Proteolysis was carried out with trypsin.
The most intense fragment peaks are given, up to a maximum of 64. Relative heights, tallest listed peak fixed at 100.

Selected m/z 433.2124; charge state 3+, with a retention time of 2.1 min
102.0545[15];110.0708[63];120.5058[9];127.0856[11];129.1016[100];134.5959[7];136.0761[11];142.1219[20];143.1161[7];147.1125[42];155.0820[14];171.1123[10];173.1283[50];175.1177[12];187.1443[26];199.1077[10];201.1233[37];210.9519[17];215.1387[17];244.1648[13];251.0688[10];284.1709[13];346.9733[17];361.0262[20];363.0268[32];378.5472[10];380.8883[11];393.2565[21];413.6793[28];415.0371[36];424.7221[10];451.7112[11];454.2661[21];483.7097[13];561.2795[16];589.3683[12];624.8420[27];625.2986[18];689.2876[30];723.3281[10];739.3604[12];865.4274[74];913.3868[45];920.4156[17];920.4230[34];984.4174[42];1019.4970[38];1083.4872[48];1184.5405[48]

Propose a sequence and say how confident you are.
1) LTVASHEEM(ox)HK (prob. 99%)

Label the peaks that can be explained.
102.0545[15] [imm E];110.0708[63] [imm H];120.5058[9] [?];127.0856[11] [?];129.1016[100] [y1-H2O];134.5959[7] [?];136.0761[11] [?];142.1219[20] [?];143.1161[7] [?];147.1125[42] [y1];155.0820[14] [?];171.1123[10] [?];173.1283[50] [?];175.1177[12] [?];187.1443[26] [a2];199.1077[10] [?];201.1233[37] [?];210.9519[17] [?];215.1387[17] [b2];244.1648[13] [?];251.0688[10] [?];284.1709[13] [y2];346.9733[17] [?];361.0262[20] [?];363.0268[32] [?];378.5472[10] [?];380.8883[11] [?];393.2565[21] [?];413.6793[28] [y6^2];415.0371[36] [?];424.7221[10] [?];451.7112[11] [?];454.2661[21] [b5-H2O];483.7097[13] [y8-H2O^2];561.2795[16] [?];589.3683[12] [?];624.8420[27] [?];625.2986[18] [?];689.2876[30] [y5];723.3281[10] [?];739.3604[12] [?];865.4274[74] [?];913.3868[45] [y7];920.4156[17] [?];920.4230[34] [y8-CH4SO];984.4174[42] [y8];1019.4970[38] [?];1083.4872[48] [y9];1184.5405[48] [y10]

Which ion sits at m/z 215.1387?
It is b2 at m/z 215.1387: the first 2 residues (LT), charge 1+.